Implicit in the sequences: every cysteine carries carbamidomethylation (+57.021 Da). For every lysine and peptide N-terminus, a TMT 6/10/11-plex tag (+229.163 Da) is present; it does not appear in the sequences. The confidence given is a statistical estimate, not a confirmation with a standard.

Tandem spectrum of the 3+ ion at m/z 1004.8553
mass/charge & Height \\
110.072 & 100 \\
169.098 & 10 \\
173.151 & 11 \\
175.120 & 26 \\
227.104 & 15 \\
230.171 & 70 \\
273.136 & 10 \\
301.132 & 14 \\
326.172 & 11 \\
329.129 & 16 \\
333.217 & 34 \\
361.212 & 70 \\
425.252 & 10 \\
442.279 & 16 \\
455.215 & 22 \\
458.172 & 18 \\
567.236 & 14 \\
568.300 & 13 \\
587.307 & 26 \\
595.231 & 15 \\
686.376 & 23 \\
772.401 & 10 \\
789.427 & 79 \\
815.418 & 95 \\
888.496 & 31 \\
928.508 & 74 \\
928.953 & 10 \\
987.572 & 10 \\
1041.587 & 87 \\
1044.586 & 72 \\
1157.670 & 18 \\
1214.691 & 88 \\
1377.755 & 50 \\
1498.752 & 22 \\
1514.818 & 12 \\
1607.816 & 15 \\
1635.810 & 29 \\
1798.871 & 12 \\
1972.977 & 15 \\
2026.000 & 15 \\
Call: MPEVEILPACEHYGLGVVPYSPVAR
ID confidence: very high
Chemical formula: C134[13C]4H215N32[15N]O38S2
Calculated monoisotopic mass: 3011.5452 Da
Mass error: -0.4 ppm
Explained intensity: 97%
Cleavages seen: 16 of 24
Organism: Cupriavidus necator
Observed mass: 3011.544 Da
Ions assigned:
110.072: immonium H
169.098: internal PA
175.120: y1
227.104: internal PE
230.171: tag ion
273.136: internal HY-CO
301.132: internal HY
326.172: internal PEV
329.129: internal PAC
333.217: a1
361.212: b1
425.252: y4-NH3
442.279: y4
455.215: internal PEVE
458.172: internal PACE
568.300: internal PEVEI
587.307: b3
595.231: internal PACEH
686.376: b4
772.401: y7-NH3
789.427: y7
815.418: b5
888.496: y8
928.508: b6
928.953: y17-H2O(2+)
987.572: y9
1041.587: b7
1044.586: y10
1157.670: y11
1214.691: y12
1377.755: y13
1498.752: b11
1514.818: y14
1607.816: a12
1635.810: b12
1798.871: b13
2026.000: b16

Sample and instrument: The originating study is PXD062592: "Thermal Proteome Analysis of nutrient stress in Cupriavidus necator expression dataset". This sample is of Cupriavidus necator H16 origin. Recorded for this sample: strain: H16; material: cells. Digestion protease: trypsin. Analysis was carried out on Q Exactive. The peak lists were processed by MaxQuant, which moves fragments of known charge to their 1+ m/z.